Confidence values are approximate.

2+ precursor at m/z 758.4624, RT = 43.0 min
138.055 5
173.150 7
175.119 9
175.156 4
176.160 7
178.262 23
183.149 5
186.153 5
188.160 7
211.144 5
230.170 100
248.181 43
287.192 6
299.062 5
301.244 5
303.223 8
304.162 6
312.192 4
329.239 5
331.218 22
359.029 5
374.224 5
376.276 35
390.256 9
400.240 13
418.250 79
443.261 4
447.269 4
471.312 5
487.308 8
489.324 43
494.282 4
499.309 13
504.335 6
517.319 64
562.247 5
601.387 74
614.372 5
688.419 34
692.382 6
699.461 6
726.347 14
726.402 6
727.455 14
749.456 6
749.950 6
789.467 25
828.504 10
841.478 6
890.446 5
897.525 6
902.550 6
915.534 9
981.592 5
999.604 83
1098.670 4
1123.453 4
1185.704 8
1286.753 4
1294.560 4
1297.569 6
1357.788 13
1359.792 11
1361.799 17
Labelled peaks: 183.149 [internal PL-CO] | 211.144 [internal PL] | 230.170 [cleaved tag] | 303.223 [a1] | 312.192 [internal PLT] | 331.218 [b1] | 376.276 [y1] | 390.256 [a2] | 400.240 [b2-H2O] | 418.250 [b2] | 443.261 [y6-NH3(2+)] | 487.308 [y2-NH3] | 489.324 [a3] | 499.309 [b3-H2O] | 504.335 [y2] | 517.319 [b3] | 601.387 [y3] | 614.372 [b4] | 688.419 [y4] | 699.461 [a5] | 727.455 [b5] | 749.456 [precursor-H2O(2+)] | 749.950 [precursor-NH3(2+)] | 789.467 [y5] | 828.504 [b6] | 897.525 [b7-H2O] | 902.550 [y6] | 915.534 [b7] | 981.592 [y7-H2O] | 999.604 [y7] | 1098.670 [y8] | 1185.704 [y9]
Proposed peptide: (tmt)-TSVPLTSPQK(tmt)
How sure: 99%
Monoisotopic mass: 1514.9074 Da
Matched intensity: 73%
Cleavages seen: 9 of 9
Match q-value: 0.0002
Measured neutral mass: 1514.910 Da

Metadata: The sample is from Cricetulus griseus. Experimental condition: tmt channels: CHO-K1-IgG cells, CHL-YN-IgG cells, lung tissue (triplicates); fraction: 12. The protein sample was treated with trypsin for digestion. The measurements used Orbitrap Fusion Lumos as the mass spectrometer and HCD for fragmentation.